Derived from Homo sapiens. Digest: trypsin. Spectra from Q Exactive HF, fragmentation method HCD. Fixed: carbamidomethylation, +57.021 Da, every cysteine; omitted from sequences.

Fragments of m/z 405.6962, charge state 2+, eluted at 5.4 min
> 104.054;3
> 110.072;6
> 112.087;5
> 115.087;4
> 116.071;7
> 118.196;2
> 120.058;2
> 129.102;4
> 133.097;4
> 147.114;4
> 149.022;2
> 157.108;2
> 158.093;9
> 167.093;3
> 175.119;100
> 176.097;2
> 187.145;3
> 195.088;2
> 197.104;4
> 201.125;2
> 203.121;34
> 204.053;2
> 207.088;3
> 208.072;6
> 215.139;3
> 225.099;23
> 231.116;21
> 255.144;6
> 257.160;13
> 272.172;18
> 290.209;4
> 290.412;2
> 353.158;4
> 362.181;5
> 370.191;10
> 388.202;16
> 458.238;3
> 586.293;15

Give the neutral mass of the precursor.
809.378 Da, the result of (m/z minus 1.00728) times 2.

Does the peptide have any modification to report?
No modification to report.

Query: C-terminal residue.
Arginine [R].

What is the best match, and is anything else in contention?
#1 SHQGEPR | 98%

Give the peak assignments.
mz,ion
110.07,immonium H
112.09,immonium R-NH3
157.11,y_1-H2O+
158.09,y_1-NH3+
175.12,y_1+
197.10,a_2+
207.09,b_2-H2O+
225.10,b_2+
255.14,y_2-NH3+
272.17,y_2+
353.16,b_3+
362.18,y_6++
458.24,y_4+
586.29,y_5+

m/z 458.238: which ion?
The peak at m/z 458.238 is assigned to y_4+, which represents the last 4 residues (GEPR), charge 1+.

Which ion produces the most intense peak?
The signal at m/z 175.119 is annotated y_1+: the last residue (R), charge 1+.